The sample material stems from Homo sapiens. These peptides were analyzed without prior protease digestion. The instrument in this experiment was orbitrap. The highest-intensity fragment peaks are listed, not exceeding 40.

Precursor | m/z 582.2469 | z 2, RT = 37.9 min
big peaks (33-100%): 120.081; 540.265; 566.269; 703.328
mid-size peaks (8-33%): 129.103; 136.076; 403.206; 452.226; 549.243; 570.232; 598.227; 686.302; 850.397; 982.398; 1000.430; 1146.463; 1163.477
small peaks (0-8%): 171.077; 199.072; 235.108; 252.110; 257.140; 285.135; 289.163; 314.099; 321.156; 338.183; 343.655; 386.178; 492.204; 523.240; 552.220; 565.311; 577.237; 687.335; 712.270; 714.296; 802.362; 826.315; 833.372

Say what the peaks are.
immonium F (120.081) | immonium Y (136.076) | a2 (171.077) | b2 (199.072) | int HN (252.110) | int FH-CO (257.140) | int FH (285.135) | b3 (314.099) | y2-NH3 (321.156) | y2 (338.183) | y5-NH3^2+ (343.655) | y3 (452.226) | y4-NH3 (549.243) | y4 (566.269) | a5 (570.232) | b5 (598.227) | y5-NH3 (686.302) | y5 (703.328) | b6 (712.270) | b7 (826.315) | y6-NH3 (833.372) | y6 (850.397)

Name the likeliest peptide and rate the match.
  (pyro)-QSDFHNNRY, 0.99

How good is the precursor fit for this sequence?
Theoretical m/z 582.2469; mass error +0.1 ppm.